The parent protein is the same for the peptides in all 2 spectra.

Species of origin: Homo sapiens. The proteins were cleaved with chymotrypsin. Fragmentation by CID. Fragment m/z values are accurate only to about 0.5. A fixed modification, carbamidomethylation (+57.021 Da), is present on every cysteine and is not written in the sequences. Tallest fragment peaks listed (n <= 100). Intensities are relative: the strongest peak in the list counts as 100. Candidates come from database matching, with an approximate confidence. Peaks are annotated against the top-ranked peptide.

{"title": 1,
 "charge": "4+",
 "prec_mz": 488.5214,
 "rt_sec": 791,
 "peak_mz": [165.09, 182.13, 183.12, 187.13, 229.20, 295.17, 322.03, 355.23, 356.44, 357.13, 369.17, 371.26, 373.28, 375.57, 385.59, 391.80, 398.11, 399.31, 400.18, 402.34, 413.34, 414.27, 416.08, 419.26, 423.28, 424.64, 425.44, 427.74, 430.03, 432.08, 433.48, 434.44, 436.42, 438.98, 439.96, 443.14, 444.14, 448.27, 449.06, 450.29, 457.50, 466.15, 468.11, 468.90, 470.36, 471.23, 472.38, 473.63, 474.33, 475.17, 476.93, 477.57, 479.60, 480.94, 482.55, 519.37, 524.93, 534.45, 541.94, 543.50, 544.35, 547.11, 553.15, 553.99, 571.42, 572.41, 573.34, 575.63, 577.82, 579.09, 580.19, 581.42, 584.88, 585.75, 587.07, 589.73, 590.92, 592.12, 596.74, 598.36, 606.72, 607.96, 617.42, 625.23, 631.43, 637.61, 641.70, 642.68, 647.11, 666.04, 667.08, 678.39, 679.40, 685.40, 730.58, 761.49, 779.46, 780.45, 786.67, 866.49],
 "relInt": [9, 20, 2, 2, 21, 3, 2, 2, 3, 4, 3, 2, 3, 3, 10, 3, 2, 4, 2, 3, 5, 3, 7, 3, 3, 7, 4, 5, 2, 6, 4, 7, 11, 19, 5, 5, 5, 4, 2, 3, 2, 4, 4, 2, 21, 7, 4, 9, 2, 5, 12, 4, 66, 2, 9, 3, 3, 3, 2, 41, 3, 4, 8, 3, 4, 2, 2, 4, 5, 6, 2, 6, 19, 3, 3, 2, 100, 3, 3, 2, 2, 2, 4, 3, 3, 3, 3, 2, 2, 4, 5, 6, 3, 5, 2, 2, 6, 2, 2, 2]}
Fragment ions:
  182.13 y1+ +Y
  295.17 y2+ +L
  678.39 y6+
  779.46 y7+ +T
  866.49 y8+ +S
  479.60 b8++
  543.50 b9++ +K
  590.92 b16+++
  470.36 b8-H2O++
  679.40 y6+ isotope
  780.45 y7+ isotope
Candidates:
1. RVTERTVDKSTGKPTLY (very high)

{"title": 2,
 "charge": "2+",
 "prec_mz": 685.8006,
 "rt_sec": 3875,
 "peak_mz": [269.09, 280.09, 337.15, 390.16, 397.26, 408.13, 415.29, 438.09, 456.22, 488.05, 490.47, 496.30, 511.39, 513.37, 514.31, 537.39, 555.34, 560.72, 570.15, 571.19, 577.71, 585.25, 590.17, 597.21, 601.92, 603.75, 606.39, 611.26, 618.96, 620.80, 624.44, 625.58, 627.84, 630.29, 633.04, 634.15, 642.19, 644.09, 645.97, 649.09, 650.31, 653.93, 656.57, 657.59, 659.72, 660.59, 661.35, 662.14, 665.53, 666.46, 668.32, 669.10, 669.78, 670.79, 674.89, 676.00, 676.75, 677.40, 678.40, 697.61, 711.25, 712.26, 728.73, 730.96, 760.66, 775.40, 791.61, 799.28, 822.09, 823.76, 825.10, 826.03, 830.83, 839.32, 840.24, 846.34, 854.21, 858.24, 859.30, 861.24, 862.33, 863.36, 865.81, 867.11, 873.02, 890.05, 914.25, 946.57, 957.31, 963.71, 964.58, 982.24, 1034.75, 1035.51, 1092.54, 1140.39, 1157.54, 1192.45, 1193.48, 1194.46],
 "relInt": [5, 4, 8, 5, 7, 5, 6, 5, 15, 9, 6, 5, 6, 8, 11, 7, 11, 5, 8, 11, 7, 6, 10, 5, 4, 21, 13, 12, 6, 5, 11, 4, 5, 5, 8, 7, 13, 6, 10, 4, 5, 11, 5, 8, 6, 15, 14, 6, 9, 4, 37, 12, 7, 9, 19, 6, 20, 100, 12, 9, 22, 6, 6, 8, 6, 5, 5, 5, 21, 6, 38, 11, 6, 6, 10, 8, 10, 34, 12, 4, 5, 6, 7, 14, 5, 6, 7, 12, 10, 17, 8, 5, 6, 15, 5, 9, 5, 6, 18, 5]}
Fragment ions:
  280.09 y2+ +TC
  337.15 y3+ +G
  408.13 y4+ +A
  624.44 y6+ +DT
  711.25 y7+ +S
  858.24 y8+ +M[+15.9949]
  957.31 y9+ +V
  1157.54 y11+ +SL
  513.37 b5+
  660.59 b6+ +M[+15.9949]
  963.71 b9+ +SDT
  1034.75 b10+ +A
  390.16 y4-H2O+
  606.39 y6-H2O+
  397.26 b4-NH3+
  496.30 b5-NH3+
  946.57 b9-NH3+
  676.75 precursor-H2O++
  625.58 y6+ isotope
  712.26 y7+ isotope
  859.30 y8+ isotope
  964.58 b9+ isotope
Candidates:
1. NVSLVM[+15.9949]SDTAGTC (very high)

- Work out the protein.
  Immunoglobulin mu heavy chain (P0DOX6).

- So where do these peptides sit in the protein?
  RVTERTVDKSTGKPTLY (546-562), NVSLVMSDTAGTC (563-575).

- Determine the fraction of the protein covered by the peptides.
  Covered: 30 of 576 residues = 5%.